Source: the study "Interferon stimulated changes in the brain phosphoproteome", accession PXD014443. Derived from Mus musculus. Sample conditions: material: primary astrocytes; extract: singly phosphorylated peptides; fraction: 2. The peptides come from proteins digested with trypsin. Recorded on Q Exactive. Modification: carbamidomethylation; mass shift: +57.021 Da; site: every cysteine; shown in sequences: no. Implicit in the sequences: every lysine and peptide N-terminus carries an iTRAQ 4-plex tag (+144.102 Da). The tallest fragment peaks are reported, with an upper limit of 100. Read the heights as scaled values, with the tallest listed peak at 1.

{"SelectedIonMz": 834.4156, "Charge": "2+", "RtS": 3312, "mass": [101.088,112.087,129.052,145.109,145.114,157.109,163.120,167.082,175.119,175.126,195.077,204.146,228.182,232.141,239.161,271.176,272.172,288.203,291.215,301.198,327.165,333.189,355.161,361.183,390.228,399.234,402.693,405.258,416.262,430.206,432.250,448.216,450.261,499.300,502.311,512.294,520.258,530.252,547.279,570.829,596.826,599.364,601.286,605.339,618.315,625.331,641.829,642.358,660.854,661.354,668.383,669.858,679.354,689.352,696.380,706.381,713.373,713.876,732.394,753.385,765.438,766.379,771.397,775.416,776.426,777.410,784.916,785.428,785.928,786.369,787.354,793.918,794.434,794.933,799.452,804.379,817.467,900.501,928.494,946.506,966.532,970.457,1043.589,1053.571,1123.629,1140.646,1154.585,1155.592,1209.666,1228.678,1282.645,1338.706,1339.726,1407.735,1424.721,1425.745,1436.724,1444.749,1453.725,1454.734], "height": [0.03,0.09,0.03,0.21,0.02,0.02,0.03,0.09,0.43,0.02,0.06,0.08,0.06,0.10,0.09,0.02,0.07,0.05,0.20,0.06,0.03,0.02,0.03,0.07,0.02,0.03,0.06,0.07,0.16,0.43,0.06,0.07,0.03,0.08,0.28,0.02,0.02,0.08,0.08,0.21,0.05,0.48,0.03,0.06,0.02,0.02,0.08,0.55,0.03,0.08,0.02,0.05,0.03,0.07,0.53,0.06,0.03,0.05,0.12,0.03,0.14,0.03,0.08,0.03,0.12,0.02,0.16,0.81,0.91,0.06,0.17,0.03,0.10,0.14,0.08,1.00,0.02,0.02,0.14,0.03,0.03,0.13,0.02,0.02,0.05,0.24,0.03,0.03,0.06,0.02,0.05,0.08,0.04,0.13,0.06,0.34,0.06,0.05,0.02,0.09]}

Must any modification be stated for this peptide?
Yes, it bears phosphorylation on S3.

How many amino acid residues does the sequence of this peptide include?
It contains 11 residues.

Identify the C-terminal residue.
Arginine, R.

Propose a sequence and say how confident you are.
SES(ph)PKEPEQLR - almost certain, 99%

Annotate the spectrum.
mz,ion
112.087,Imm-R-NH3
145.109,cleaved tag
157.109,y1-H2O
175.119,y1
204.146,a1
232.141,b1
271.176,y2-NH3
288.203,y2
333.189,a2
355.161,internal PEQ
361.183,b2
399.234,y3-NH3
416.262,y3
430.206,b3-H3PO4
499.300,internal PKE
570.829,y8^2+
605.339,y9-H3PO4^2+
625.331,y5-NH3
641.829,b9-H3PO4^2+
642.358,y5
669.858,y10-H3PO4^2+
753.385,y6-H2O
771.397,y6
785.428,prec-H3PO4^2+
785.928,prec-H3PO4^2+ 13C
799.452,b5-H3PO4
928.494,b6-H3PO4
1043.589,y7
1123.629,y8-NH3
1140.646,y8
1154.585,b8-H3PO4
1155.592,b8-H3PO4 13C
1209.666,y9-H3PO4
1282.645,b9-H3PO4
1338.706,y10-H3PO4

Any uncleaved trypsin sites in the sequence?
Cleavage was missed after K5, for a total of 1.